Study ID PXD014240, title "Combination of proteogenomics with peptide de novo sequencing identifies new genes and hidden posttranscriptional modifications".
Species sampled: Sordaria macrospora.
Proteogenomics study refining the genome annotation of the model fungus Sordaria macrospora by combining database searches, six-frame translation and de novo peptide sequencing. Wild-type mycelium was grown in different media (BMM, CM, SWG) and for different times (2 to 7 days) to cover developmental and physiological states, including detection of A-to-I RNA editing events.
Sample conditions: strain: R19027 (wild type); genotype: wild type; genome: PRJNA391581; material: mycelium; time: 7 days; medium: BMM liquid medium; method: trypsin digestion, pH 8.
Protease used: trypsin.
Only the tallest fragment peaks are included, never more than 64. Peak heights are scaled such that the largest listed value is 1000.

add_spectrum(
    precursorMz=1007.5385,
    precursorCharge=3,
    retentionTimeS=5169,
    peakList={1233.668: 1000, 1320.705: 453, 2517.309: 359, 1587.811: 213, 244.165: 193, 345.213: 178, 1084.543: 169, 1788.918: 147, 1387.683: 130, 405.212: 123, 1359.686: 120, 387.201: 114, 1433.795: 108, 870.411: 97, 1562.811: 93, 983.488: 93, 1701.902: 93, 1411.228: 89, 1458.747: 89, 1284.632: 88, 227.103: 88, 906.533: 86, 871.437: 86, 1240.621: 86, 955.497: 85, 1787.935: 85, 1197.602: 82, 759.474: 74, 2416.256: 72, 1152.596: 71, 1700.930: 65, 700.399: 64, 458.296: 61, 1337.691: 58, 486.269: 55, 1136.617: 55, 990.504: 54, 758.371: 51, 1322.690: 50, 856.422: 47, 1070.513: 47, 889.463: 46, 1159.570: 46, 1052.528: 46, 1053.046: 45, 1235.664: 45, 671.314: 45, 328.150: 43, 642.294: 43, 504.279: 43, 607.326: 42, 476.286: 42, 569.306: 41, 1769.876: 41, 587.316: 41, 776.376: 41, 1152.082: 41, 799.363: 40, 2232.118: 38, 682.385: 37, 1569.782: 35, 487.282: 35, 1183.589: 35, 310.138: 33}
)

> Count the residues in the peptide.
28 residues in total.

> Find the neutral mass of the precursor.
Applying (m/z − 1.00728) × 3 yields 3019.594 Da.

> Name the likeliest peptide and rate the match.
{"TVFGVTLAQGRNDVEISPETFSTIITPK": "almost certain"}

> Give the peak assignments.
227.103 int. PE, 244.165 y2, 310.138 int. PET-H2O, 328.150 int. PET, 345.213 y3, 387.201 b4-H2O, 405.212 b4, 458.296 y4, 476.286 a5, 486.269 b5-H2O, 504.279 b5, 587.316 b6-H2O, 700.399 b7-H2O, 759.474 y7, 906.533 y8, 1136.617 y10, 1152.082 y21++, 1233.668 y11, 1320.705 y12, 1359.686 b13, 1433.795 y13, 1458.747 b14, 1562.811 y14, 1569.782 b15-H2O, 1587.811 b15, 1700.930 b16, 1787.935 b17, 2232.118 y20, 2416.256 y22, 2517.309 y23

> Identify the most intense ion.
The ion at m/z 1233.668 is y11, corresponding to the last 11 residues (PETFSTIITPK), charge 1+.

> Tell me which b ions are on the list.
b4, b5, b13, b14, b15, b16 and b17.

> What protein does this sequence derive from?
MGS-like domain-containing protein (SMACR_05730, A0A8S8ZBR0), residues 380 to 407.